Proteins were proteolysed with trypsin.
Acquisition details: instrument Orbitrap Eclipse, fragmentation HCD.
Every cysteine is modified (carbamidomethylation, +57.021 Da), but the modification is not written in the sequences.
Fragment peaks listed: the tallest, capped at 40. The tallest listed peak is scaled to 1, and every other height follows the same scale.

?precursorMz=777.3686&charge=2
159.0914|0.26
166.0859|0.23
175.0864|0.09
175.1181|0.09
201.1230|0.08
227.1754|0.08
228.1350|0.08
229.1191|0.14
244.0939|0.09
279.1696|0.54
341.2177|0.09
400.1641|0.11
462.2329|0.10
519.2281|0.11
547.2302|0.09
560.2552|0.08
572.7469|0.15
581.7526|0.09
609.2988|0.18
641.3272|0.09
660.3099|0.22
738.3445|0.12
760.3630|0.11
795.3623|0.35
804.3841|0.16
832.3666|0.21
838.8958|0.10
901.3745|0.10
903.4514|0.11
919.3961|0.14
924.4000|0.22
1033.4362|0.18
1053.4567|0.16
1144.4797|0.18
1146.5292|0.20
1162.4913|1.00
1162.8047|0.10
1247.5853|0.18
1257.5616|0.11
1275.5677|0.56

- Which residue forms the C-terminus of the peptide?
  F (phenylalanine).

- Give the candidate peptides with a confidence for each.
  FHDFLGDSWGILF
Conf.: confident, 99%

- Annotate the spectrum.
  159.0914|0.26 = immonium W
166.0859|0.23 = y(1)
175.0864|0.09 = unassigned
175.1181|0.09 = unassigned
201.1230|0.08 = unassigned
227.1754|0.08 = IL internal
228.1350|0.08 = unassigned
229.1191|0.14 = unassigned
244.0939|0.09 = unassigned
279.1696|0.54 = y(2)
341.2177|0.09 = unassigned
400.1641|0.11 = b(3)
462.2329|0.10 = unassigned
519.2281|0.11 = unassigned
547.2302|0.09 = b(4)
560.2552|0.08 = unassigned
572.7469|0.15 = b(10)-H2O 2+
581.7526|0.09 = b(10) 2+
609.2988|0.18 = unassigned
641.3272|0.09 = unassigned
660.3099|0.22 = b(5)
738.3445|0.12 = unassigned
760.3630|0.11 = unassigned
795.3623|0.35 = unassigned
804.3841|0.16 = unassigned
832.3666|0.21 = b(7)
838.8958|0.10 = unassigned
901.3745|0.10 = b(8)-H2O
903.4514|0.11 = unassigned
919.3961|0.14 = b(8)
924.4000|0.22 = unassigned
1033.4362|0.18 = unassigned
1053.4567|0.16 = unassigned
1144.4797|0.18 = b(10)-H2O
1146.5292|0.20 = unassigned
1162.4913|1.00 = b(10)
1162.8047|0.10 = unassigned
1247.5853|0.18 = a(11)
1257.5616|0.11 = b(11)-H2O
1275.5677|0.56 = b(11)

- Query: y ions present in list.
  y1 and y2.

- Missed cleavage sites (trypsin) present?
  It has none.